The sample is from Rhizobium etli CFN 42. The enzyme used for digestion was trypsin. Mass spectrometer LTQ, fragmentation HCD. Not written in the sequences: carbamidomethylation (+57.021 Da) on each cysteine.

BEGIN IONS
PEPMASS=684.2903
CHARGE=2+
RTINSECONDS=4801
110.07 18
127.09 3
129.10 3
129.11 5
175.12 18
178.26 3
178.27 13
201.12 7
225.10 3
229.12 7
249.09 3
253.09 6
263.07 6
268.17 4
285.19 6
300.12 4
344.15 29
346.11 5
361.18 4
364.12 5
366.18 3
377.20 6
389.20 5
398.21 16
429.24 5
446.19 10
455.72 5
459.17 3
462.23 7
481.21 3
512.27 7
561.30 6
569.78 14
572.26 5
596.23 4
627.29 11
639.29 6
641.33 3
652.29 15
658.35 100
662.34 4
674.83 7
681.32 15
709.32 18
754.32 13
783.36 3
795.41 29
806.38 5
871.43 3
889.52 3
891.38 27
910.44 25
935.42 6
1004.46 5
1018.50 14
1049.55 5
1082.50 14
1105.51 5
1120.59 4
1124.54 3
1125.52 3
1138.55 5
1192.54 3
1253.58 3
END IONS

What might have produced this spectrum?
#1 DM(ox)TIHDFDMAR - near certain

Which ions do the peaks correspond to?
110.07 [Imm-H], 175.12 [y1], 263.07 [b2], 300.12 [b3-CH4SO], 346.11 [b3-H2O], 364.12 [b3], 366.18 [int(IHD)], 377.20 [y3], 446.19 [y7++], 639.29 [y5], 652.29 [precursor-CH4SO++], 754.32 [y6], 891.38 [y7], 1004.46 [y8], 1105.51 [y9]